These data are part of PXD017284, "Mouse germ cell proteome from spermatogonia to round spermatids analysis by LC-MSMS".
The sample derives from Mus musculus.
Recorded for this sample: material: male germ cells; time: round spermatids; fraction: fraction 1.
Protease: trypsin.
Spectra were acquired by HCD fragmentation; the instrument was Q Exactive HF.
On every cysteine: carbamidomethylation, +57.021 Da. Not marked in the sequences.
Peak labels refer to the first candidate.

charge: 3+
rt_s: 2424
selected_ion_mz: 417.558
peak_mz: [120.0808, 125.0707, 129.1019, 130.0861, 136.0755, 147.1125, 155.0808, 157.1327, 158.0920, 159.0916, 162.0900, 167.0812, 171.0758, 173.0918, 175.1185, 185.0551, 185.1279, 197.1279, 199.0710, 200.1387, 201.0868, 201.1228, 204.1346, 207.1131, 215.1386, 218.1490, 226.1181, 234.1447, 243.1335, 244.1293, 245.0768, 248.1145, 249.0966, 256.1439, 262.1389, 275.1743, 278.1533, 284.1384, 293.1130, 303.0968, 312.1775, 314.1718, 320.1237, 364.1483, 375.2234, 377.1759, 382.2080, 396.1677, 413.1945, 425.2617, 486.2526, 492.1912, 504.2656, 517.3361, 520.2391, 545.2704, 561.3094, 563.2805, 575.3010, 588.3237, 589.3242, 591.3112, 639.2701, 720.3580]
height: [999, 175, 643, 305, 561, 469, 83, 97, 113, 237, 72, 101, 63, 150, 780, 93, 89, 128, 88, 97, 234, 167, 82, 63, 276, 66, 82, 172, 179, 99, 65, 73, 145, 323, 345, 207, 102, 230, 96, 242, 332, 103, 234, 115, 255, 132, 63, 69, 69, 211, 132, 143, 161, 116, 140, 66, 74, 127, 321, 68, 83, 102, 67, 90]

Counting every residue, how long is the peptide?
11 residues.

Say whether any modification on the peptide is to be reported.
Negative.

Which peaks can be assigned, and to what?
147.1125: y1+ +K
262.1389: y2+ +D
375.2234: y3+ +L
504.2656: y4+ +E
575.3010: y5+ +A
200.1387: b2+ +AK
563.2805: b5+ +YEA
129.1019: y1-H2O+
130.0861: y1-NH3+
244.1293: y2-H2O+
486.2526: y4-H2O+
545.2704: b5-H2O+
314.1718: internal EAL
364.1483: internal YEA
136.0755: immonium Y

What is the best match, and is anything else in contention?
  AKYEALAELDK (confidence 99%)

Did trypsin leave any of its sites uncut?
Yes, 1: after K2.

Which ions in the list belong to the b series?
b2 and b5.

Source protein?
High mobility group protein B4 (Hmgb4, Q6P8W9), residues 58 to 68.

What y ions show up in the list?
y1, y2, y3, y4 and y5.